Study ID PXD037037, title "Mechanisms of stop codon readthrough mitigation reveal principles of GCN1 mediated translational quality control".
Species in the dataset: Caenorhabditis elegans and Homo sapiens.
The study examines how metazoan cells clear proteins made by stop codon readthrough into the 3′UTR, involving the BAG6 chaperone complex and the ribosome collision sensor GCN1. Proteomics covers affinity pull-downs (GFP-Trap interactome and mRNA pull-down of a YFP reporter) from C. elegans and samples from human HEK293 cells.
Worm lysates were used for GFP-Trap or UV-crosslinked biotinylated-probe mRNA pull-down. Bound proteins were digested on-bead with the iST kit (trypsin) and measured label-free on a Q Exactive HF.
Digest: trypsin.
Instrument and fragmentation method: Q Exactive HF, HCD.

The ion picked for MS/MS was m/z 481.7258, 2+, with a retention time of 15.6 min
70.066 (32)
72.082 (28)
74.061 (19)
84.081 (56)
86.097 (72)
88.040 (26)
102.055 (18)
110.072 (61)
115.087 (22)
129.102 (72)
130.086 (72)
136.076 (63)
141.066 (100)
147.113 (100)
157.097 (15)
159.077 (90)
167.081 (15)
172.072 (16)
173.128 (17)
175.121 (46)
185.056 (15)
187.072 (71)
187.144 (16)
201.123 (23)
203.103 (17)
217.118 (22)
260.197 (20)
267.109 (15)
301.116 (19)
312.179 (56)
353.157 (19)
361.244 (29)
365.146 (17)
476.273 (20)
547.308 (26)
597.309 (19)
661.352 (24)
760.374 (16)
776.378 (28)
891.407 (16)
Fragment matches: y1 147.113, y2 260.197, y3 361.244, y4 476.273, y5 547.308, y6 661.352, y7 776.378, y8 891.407, b2 187.072, y1-H2O 129.102, y1-NH3 130.086, a2 159.077, internal DNA 301.116, Imm-T 74.061, Imm-K-NH3 84.081, Imm-L/I 86.097, Imm-D 88.040
Assignment: ADDNADTIK (prob. 99%)
Chemical formula: C38H63N11O18; Monoisotopic mass: 961.4353 Da; Precursor error: +1.9 ppm; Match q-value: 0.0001; Protein: Adenylate kinase isoenzyme 1 (F38B2.4, Q20140); Residues: 152-160; Taxon: Caenorhabditis elegans; Order not fixed by the main ion series: none